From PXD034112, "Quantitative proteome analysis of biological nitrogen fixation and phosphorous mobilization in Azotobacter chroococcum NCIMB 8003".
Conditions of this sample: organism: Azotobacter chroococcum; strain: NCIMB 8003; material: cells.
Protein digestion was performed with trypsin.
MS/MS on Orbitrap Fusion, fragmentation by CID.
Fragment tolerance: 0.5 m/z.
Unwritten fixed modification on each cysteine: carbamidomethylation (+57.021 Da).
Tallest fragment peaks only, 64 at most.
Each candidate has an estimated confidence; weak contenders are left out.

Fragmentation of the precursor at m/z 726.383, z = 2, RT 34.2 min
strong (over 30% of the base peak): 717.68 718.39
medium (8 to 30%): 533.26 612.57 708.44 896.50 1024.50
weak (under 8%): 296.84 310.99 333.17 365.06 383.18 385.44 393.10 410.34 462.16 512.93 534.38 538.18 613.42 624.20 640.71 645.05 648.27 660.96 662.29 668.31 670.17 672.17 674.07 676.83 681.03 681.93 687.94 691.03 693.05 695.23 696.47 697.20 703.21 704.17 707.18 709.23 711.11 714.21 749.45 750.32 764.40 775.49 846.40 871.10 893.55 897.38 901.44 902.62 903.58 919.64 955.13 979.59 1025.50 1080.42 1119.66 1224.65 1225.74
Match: QVTVKFTDAEGEK, almost certain, 99%
Modified residues: none; Elemental formula: C63H102N16O23; Calculated monoisotopic mass: 1450.7304 Da; Explained intensity: 55%; Bond coverage: 7 of 12; Measured neutral mass: 1450.751 Da
Annotated peaks:
m/z 333.17: y3
m/z 410.34: b4-H2O
m/z 462.16: y4
m/z 512.93: y9^2
m/z 533.26: y5
m/z 534.38: y5 isotope
m/z 612.57: y11^2
m/z 648.27: y6
m/z 717.68: precursor-H2O^2
m/z 896.50: y8
m/z 897.38: y8 isotope
m/z 901.44: b8-H2O
m/z 919.64: b8
m/z 1024.50: y9
m/z 1025.50: y9 isotope
m/z 1224.65: y11
m/z 1225.74: y11 isotope